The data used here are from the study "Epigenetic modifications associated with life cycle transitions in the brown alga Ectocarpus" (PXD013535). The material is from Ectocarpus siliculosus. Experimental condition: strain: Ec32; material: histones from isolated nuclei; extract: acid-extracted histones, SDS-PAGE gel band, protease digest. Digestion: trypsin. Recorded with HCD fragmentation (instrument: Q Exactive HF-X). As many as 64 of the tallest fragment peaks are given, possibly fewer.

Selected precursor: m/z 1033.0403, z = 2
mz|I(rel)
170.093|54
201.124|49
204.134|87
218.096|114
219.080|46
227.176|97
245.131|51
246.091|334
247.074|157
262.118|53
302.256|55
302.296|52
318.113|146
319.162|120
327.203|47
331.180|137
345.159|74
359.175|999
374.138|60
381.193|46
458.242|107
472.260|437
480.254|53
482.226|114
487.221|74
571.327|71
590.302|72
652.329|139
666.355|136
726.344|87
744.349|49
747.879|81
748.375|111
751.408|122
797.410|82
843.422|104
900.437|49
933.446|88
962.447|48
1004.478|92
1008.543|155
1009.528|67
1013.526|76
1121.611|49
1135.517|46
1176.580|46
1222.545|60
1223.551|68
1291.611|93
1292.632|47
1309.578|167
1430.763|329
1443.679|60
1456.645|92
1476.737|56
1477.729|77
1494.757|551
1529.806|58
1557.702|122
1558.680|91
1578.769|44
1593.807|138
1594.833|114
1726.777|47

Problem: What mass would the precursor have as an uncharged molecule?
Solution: The m/z less the proton mass (1.00728), all multiplied by 2, is 2064.066 Da.

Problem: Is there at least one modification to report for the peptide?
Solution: Yes. Modification(s): oxidation on M8 and deamidation on N17.

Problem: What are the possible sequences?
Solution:
  NMLIVPEM(+15.99)IGSIVGIYN(+0.98)GK | 99%

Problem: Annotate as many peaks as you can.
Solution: 201.124 is SI internal | 204.134 is y2 | 218.096 is a2 | 227.176 is LI internal | 245.131 is ML internal | 246.091 is b2 | 319.162 is y3 | 331.180 is a3 | 359.175 is b3 | 374.138 is PEM(+15.99) internal | 472.260 is b4 | 482.226 is y4 | 487.221 is PEM(+15.99)I internal | 571.327 is b5 | 652.329 is y6 | 747.879 is y14++ | 748.375 is y14++ 13C | 751.408 is y7 | 797.410 is b7 | 1008.543 is y10 | 1121.611 is y11 | 1476.737 is y14-H2O | 1477.729 is y14-NH3 | 1494.757 is y14 | 1593.807 is y15